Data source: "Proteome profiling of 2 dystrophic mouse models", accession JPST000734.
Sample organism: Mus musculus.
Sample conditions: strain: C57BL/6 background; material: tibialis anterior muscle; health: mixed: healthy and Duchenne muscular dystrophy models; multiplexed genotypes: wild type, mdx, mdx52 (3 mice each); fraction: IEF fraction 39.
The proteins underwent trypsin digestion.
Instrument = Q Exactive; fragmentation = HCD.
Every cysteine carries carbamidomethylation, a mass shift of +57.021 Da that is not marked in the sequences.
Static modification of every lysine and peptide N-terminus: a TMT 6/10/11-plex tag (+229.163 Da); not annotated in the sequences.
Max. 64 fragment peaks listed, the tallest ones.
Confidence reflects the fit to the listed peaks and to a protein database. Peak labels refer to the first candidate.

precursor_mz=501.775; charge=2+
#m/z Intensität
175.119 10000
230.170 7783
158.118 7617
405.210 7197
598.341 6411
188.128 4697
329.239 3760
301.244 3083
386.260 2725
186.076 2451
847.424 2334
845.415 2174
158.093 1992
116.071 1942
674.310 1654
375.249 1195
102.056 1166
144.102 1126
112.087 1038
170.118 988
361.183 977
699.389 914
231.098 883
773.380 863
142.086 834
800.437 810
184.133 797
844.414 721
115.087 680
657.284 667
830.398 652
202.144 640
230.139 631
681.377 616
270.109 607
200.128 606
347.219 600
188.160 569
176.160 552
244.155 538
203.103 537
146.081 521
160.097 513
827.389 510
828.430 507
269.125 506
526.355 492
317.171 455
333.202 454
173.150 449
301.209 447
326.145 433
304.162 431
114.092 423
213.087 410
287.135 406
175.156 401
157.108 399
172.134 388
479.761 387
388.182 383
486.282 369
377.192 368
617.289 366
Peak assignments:
mz,ion
175.119,y1 +R
304.162,y2 +E
405.210,y3 +T
617.289,y5 +PD
674.310,y6 +G
329.239,b1 +V
386.260,b2 +G
598.341,b4 +PD
699.389,b5 +T
828.430,b6 +E
157.108,y1-H2O
158.093,y1-NH3
287.135,y2-NH3
388.182,y3-NH3
657.284,y6-NH3
681.377,b5-H2O
301.244,a1
800.437,a6
203.103,internal TE-CO
213.087,internal PD
231.098,internal TE
270.109,internal GPD
102.056,imm(E)
112.087,imm(R-NH3)
230.170,cleaved tag
Proposed peptide: VGPDTER
Reliability: 0.98
Mods: only the fixed ones | Formula: C39[13C]4H72N11[15N]O15 | Monoisotopic mass: 1001.5345 Da | Matched intensity: 57% | Bonds covered: 5 of 6 | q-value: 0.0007 | Protein's organism: Mus musculus | Residues whose order the peaks leave open: P3-D4